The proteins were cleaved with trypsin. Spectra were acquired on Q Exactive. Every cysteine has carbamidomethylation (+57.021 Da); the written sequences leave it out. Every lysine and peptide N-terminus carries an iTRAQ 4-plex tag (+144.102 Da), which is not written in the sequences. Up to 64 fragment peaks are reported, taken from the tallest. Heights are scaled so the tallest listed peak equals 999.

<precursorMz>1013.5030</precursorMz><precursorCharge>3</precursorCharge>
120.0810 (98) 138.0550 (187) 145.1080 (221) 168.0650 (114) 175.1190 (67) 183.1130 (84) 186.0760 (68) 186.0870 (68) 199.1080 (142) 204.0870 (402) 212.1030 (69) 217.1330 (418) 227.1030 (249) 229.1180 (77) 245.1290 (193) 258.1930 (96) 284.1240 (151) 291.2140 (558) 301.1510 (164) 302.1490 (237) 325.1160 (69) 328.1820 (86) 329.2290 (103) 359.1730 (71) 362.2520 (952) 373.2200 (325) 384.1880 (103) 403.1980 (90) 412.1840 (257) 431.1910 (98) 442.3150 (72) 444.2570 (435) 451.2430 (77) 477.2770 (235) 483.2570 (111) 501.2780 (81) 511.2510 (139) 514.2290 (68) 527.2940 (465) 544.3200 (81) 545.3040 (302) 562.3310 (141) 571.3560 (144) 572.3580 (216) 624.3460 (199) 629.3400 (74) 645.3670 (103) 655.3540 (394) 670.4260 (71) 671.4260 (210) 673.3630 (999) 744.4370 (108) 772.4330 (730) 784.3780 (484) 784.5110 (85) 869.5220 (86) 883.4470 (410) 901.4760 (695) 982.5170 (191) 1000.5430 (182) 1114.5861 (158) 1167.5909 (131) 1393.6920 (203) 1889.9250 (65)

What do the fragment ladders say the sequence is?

Converting the precursor at m/z 1013.5030 (3+) to neutral mass gives 3037.487 Da.

Reading the y ions from the C-terminus, with water plus a proton (19.018) as the start:
y1 291.2140: +272.1962 = K(+144.10)
y2 362.2520: +71.0380 = A
y3 477.2770: +115.0250 = D
y4 624.3460: +147.0690 = F
y5 784.3780: +160.0320 = C(+57.02)
y6 883.4470: +99.0690 = V
y7 982.5170: +99.0700 = V
y9 1167.5909: +185.0739 = a gap that fits A + N, or G + Q (order open)
y11 1393.6920: +226.1011 = a gap that fits E + P (order open)
Gap from the last y ion to MH+: 1644.80 = a gap of unknown composition

b ladder, read from the N-terminal end, beginning with a proton (1.007):
b1 258.1930: +257.1857 = L/I with the terminal +144.10
b2 373.2200: +115.0270 = D
b3 444.2570: +71.0370 = A
b4 545.3040: +101.0470 = T
b5 673.3630: +128.0590 = Q
b6 772.4330: +99.0700 = V
b7 901.4760: +129.0430 = E
b8 1000.5430: +99.0670 = V
b9 1114.5861: +114.0431 = N

Between the cleavages of b 1114.5861 and y 1393.6920, by the precursor mass: 531.22 = a gap of unknown composition

Reading, N- to C-terminus: LDATQVEVN(531.22 Da)(226.1011 Da)(185.0739 Da)VVCFDAK (unresolved stretches are given as masses). L stands for leucine or isoleucine, which have the same mass.

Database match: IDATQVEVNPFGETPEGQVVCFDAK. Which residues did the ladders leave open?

531.22 Da is PFGET, whose residues add up to 531.233.
226.1011 Da is PE, whose residues add up to 226.095.
185.0739 Da is GQ, whose residues add up to 185.080.
Calculated mass 3037.495 Da; observed 3037.487 Da.

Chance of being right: 99%
Fragment ions: y1 (291.2140); y2 (362.2520); y3 (477.2770); y4 (624.3460); y5 (784.3780); y6 (883.4470); y7 (982.5170); y9 (1167.5909); y11 (1393.6920); b1 (258.1930); b2 (373.2200); b3 (444.2570); b4 (545.3040); b5 (673.3630); b6 (772.4330); b7 (901.4760); b8 (1000.5430); b9 (1114.5861); b4-H2O (527.2940); b5-H2O (655.3540); a5 (645.3670); a6 (744.4370); int. GQ (186.0870); int. TP (199.1080); int. NP (212.1030); int. PF-CO (217.1330); int. PE (227.1030); int. VE (229.1180); int. PF (245.1290); int. PEG (284.1240); int. ATQ (301.1510); int. PFG (302.1490); int. NPF (359.1730); int. PEGQ (412.1840); int. PFGE (431.1910); int. PEGQV (511.2510); F immonium (120.0810); cleaved tag (145.1080)